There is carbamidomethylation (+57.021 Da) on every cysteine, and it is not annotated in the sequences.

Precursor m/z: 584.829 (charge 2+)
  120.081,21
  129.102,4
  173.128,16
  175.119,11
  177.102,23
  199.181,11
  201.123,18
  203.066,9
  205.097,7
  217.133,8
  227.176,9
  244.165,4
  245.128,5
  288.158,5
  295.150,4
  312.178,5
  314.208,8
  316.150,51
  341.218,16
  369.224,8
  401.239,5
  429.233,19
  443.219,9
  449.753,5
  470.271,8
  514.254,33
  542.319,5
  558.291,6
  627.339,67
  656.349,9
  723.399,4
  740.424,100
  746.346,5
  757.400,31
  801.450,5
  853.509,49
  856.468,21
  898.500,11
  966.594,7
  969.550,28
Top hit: SDIIILAMHR
Confidence in the match: 99%
Modified residues: none; Formula: C51H89N15O14S; Calculated monoisotopic mass: 1167.6434 Da; Share of listed intensity explained: 60%; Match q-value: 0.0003
Interpreted peaks:
  120.081,21 [?]
  129.102,4 [?]
  173.128,16 [?]
  175.119,11 [y1]
  177.102,23 [?]
  199.181,11 [int(II-CO)]
  201.123,18 [?]
  203.066,9 [b2]
  205.097,7 [?]
  217.133,8 [?]
  227.176,9 [int(II)]
  244.165,4 [?]
  245.128,5 [?]
  288.158,5 [a3]
  295.150,4 [y2-NH3]
  312.178,5 [y2]
  314.208,8 [?]
  316.150,51 [b3]
  341.218,16 [?]
  369.224,8 [?]
  401.239,5 [a4]
  429.233,19 [b4]
  443.219,9 [y3]
  449.753,5 [?]
  470.271,8 [?]
  514.254,33 [y4]
  542.319,5 [b5]
  558.291,6 [?]
  627.339,67 [y5]
  656.349,9 [?]
  723.399,4 [y6-NH3]
  740.424,100 [y6]
  746.346,5 [?]
  757.400,31 [?]
  801.450,5 [?]
  853.509,49 [y7]
  856.468,21 [?]
  898.500,11 [?]
  966.594,7 [y8]
  969.550,28 [?]

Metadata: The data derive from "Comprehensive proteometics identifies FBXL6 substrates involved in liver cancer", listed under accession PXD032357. Sample organism: Mus musculus. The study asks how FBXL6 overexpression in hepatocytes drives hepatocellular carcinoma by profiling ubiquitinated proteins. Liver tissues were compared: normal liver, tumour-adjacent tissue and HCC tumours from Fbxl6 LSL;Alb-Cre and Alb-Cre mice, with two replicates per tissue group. Sample details: material: liver tissue; health: hepatocellular carcinoma. The peptides result from digestion with trypsin. Tandem mass spectra were obtained on Orbitrap Fusion by means of HCD fragmentation.